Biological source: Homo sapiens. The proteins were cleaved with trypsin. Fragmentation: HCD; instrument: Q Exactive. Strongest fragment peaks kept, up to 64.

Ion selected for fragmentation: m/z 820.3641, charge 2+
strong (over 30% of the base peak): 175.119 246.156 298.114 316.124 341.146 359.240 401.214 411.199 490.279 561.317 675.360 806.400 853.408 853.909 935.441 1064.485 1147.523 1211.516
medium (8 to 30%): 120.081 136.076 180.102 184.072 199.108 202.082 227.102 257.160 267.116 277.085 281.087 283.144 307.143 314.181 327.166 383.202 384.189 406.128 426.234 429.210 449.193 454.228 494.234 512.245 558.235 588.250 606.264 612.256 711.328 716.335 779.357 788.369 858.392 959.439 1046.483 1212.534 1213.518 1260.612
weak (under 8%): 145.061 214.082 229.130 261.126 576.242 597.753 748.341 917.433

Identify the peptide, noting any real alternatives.
SGGGGLM[Oxidation]EEMNAMLAR
Reliability: 0.99

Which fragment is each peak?
175.119: y1; 246.156: y2; 359.240: y3; 490.279: y4; 561.317: y5; 675.360: y6; 806.400: y7; 935.441: y8; 1064.485: y9; 1211.516: y10; 606.264: y10^2+; 748.341: y14^2+; 145.061: b2; 202.082: b3; 316.124: b5; 429.210: b6; 576.242: b7; 229.130: y2-NH3; 917.433: y8-H2O; 1046.483: y9-H2O; 1147.523: y10-CH4SO; 597.753: y10-NH3^2+; 1260.612: y11-CH4SO; 716.335: y14-CH4SO^2+; 184.072: b3-H2O; 298.114: b5-H2O; 411.199: b6-H2O; 512.245: b7-CH4SO; 558.235: b7-H2O; 401.214: a6; 788.369: precursor-CH4SO^2+; 261.126: internal LM[Oxidation]; 277.085: internal M[Oxidation]E; 406.128: internal M[Oxidation]EE

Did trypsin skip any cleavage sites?
No missed sites.

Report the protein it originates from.
Vasodilator-stimulated phosphoprotein (VASP, P50552), residues 258 to 273.

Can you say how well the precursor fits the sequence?
Calculated m/z 820.3655 implies an error of -1.7 ppm.